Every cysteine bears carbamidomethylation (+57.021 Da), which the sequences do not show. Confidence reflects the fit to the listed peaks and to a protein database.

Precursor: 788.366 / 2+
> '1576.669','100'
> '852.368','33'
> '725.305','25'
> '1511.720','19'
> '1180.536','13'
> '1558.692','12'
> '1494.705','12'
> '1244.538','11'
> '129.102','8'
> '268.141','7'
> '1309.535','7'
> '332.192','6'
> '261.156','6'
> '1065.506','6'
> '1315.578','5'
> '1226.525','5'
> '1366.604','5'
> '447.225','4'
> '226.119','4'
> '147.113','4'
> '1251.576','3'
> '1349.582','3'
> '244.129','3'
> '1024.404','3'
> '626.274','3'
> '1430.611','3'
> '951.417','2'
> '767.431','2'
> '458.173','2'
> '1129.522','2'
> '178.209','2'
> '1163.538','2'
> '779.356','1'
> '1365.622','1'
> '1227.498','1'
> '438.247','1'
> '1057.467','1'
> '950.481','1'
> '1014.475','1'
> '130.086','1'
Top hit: QGIRPM[Oxidation]WEDDANK [99%]
Modified residues: oxidation on M6
Theoretical neutral mass: 1574.7147 Da
Share of listed intensity explained: 27%
Order taken from the database: Q1-P5, M6-E8
Annotated peaks:
| m/z | ion |
|---|---|
| 129.102 | y1-H2O |
| 130.086 | y1-NH3 |
| 147.113 | y1 |
| 244.129 | y2-NH3 |
| 261.156 | y2 |
| 332.192 | y3 |
| 438.247 | b4-NH3 |
| 447.225 | y4 |
| 779.356 | prec-H2O^2+ |
| 950.481 | b8-CH4SO |
| 1014.475 | b8 |
| 1024.404 | y8 |
| 1057.467 | y9-CH4SO |
| 1065.506 | b9-CH4SO |
| 1129.522 | b9 |
| 1180.536 | b10-CH4SO |
| 1226.525 | b10-H2O |
| 1227.498 | b10-NH3 |
| 1244.538 | b10 |
| 1251.576 | b11-CH4SO |
| 1315.578 | b11 |
| 1365.622 | b12-CH4SO |

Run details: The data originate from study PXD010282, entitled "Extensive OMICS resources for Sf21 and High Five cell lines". Species listed for the study: Spodoptera frugiperda and Trichoplusia ni. Conditions of this sample: strain: High Five; material: cells; extract: tryptic peptides, high pH reversed-phase prefractionated; method: MaxQuant Andromeda peak list, HCD FTMS. enzyme=trypsin. These are deconvoluted peaks, so an ion of higher charge, the precursor included, can appear at its 1+ m/z.